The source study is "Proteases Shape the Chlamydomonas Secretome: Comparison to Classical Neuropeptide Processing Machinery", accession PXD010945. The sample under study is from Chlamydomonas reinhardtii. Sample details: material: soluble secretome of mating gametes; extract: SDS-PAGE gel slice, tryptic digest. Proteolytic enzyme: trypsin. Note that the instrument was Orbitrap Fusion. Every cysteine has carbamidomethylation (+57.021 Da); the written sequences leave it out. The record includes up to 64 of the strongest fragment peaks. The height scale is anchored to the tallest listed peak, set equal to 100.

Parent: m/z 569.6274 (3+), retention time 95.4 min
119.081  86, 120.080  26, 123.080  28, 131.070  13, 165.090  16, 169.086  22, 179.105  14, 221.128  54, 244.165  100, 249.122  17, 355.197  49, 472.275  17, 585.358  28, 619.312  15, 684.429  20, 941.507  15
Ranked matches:
1. TFEQIM[Oxidation]EGAVLVEPK	high, 90%
Modified residues: oxidation on M6 | Precursor mass error: +0.4 ppm | Explained intensity: 63% | Measured neutral mass: 1705.860 Da | Order not fixed by the main ion series: T1-F2, E3-I5, M6-A9, V12-E13, P14-K15
Fragment ions: 244.17 (y2+), 472.28 (y4+), 585.36 (y5+), 684.43 (y6+), 249.12 (b2+), 619.31 (b5+), 355.20 (y3-H2O+), 221.13 (a2+), 120.08 (imm. F)